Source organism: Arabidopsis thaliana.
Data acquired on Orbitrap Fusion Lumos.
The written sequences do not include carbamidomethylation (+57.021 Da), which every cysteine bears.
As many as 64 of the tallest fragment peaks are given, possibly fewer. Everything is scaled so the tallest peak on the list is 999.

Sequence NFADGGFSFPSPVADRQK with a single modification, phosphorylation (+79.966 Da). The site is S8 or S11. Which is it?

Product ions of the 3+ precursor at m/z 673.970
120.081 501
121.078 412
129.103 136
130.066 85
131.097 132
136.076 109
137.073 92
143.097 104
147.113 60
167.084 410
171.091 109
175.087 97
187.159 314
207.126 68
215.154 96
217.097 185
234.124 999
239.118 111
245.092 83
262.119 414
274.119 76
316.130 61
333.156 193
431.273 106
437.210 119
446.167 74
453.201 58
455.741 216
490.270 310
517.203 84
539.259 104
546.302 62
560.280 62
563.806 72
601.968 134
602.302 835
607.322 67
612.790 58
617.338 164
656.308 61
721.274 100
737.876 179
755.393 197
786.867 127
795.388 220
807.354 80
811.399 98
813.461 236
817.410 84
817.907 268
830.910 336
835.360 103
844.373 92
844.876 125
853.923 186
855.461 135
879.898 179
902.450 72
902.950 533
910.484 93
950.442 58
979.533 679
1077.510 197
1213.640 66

The site is S11, and the peptide is written NFADGGFSFPS[Phospho]PVADRQK. Checked against y9^2 at 539.259, y10^2 at 612.790 and y9 at 1077.510: S11 fits, no fit for S8.

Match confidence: near certain
Labelled peaks:
120.081 imm. F
129.103 y1-18
147.113 y1
234.124 a2
245.092 b2-17
262.119 b2
316.130 b3-17
333.156 b3
431.273 y3
490.270 y9-98^2
539.259 y9^2
546.302 y4
563.806 y10-98^2
607.322 y11-98^2
612.790 y10^2
617.338 y5
656.308 y11^2
737.876 y14-98^2
786.867 y14^2
795.388 y15-98^2
813.461 y7
830.910 y16-98^2
844.373 y15^2
844.876 y15^2 13C
879.898 y16^2
979.533 y9-98
1077.510 y9
1213.640 y11-98